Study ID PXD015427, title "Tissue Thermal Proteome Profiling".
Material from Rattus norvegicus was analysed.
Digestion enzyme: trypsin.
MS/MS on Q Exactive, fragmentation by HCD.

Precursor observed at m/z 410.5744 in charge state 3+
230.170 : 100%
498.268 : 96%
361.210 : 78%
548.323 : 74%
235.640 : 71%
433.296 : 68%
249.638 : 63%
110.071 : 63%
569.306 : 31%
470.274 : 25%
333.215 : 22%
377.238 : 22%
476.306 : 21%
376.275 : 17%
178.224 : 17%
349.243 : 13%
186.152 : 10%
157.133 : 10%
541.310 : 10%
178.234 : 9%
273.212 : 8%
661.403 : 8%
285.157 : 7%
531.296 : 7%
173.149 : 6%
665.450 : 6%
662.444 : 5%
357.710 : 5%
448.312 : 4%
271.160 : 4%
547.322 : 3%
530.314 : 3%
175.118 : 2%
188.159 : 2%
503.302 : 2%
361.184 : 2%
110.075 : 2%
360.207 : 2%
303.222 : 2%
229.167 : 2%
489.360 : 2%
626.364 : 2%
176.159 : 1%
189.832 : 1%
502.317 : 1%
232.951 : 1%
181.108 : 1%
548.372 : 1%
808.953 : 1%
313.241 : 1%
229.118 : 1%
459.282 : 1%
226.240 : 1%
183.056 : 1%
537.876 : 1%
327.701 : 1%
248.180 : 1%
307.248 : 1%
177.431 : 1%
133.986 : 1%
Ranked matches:
1) (+229.16)-MHAEGVK(+229.16) (0.55)
Ion assignments: [(376.275, "y1"), (661.403, "y4"), (361.210, "b1"), (498.268, "b2"), (249.638, "b2^2"), (569.306, "b3"), (285.157, "b3^2"), (333.215, "a1"), (470.274, "a2"), (541.310, "a3"), (110.071, "H immonium"), (230.170, "tag ion")]